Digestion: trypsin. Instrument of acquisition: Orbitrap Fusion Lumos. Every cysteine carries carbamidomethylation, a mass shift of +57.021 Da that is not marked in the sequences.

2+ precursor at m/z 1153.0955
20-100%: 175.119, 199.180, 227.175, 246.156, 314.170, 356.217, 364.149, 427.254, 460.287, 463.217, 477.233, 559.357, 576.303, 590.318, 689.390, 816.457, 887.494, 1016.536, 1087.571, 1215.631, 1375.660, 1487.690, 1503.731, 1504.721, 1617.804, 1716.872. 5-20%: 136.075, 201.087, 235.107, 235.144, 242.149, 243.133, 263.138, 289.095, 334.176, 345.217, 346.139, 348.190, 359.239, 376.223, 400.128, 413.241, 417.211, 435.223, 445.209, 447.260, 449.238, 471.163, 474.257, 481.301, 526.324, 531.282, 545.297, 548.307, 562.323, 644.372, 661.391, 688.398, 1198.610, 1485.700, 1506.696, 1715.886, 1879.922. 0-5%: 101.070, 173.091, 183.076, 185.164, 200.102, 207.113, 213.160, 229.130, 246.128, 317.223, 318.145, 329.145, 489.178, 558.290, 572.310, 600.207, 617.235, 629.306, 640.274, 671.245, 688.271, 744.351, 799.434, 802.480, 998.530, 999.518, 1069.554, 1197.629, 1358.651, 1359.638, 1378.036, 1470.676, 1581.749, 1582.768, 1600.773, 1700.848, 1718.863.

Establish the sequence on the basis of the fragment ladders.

Neutral precursor mass: 2304.176 Da, from m/z 1153.0955 at charge 2+.

The y ions, taken from the C-terminus, build up from water plus a proton (19.018):
y1 175.119: +156.101 = R
y2 246.156: +71.037 = A
y3 359.239: +113.083 = L/I
y4 460.287: +101.048 = T
y5 559.357: +99.070 = V
y6 688.398: +129.041 = E
y7 816.457: +128.059 = Q
y8 887.494: +71.037 = A
y9 1016.536: +129.042 = E
y10 1087.571: +71.035 = A
y11 1215.631: +128.060 = Q
y12 1375.660: +160.029 = C(+57.02)
y13 1503.731: +128.071 = Q
y15 1715.886: +212.155 = tentatively L/I + V, order unknown
Taking the last y ion from MH+ leaves 589.30 = a gap (residues unknown)

From the N-terminus, the b series, with one proton (1.007) as its origin:
b2 227.175: +226.168 = tentatively L/I + L/I
b3 356.217: +129.042 = E
b4 427.254: +71.037 = A
b5 590.318: +163.064 = Y
b6 689.390: +99.072 = V
b ion 1617.804: +928.414 = a gap (residues unknown)

From b 689.390, y 1503.731 and the neutral mass: 113.07 = L/I

Sequence with mass gaps: <226.168>EAYVLQCQAEAQEVTLAR. Leu and Ile weigh the same, so both are written L.

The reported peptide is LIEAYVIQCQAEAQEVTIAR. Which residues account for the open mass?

Gap 226.168 -> LI (226.168)
Whole peptide: calculated 2304.178 Da, measured 2304.176.

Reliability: confident, 99%
Matched peaks: 101.070 is imm Q | 136.075 is imm Y | 173.091 is int. EA-CO | 175.119 is y1 | 183.076 is int. EA-H2O | 185.164 is int. VI-CO | 199.180 is a2 | 200.102 is int. QA | 201.087 is int. EA | 207.113 is int. AY-CO | 213.160 is int. VI | 227.175 is b2 | 229.130 is y2-NH3 | 235.107 is int. AY | 235.144 is int. YV-CO | 242.149 is int. IQ | 243.133 is int. IE | 246.156 is y2 | 263.138 is int. YV | 289.095 is int. QC | 314.170 is int. IEA | 329.145 is int. QAE | 334.176 is int. AYV | 346.139 is int. EAY-H2O | 356.217 is b3 | 359.239 is y3 | 364.149 is int. EAY | 376.223 is int. YVI | 427.254 is b4 | 447.260 is int. AYVI | 460.287 is y4 | 463.217 is int. EAYV | 477.233 is int. IEAY | 489.178 is int. CQAE | 559.357 is y5 | 562.323 is a5 | 572.310 is b5-H2O | 590.318 is b5 | 661.391 is a6 | 688.398 is y6 | 689.390 is b6 | 799.434 is y7-NH3 | 816.457 is y7 | 887.494 is y8 | 998.530 is y9-H2O | 999.518 is y9-NH3 | 1016.536 is y9 | 1069.554 is y10-H2O | 1087.571 is y10 | 1197.629 is y11-H2O | 1198.610 is y11-NH3 | 1215.631 is y11 | 1375.660 is y12 | 1485.700 is y13-H2O | 1503.731 is y13 | 1600.773 is b14-NH3 | 1617.804 is b14 | 1715.886 is y15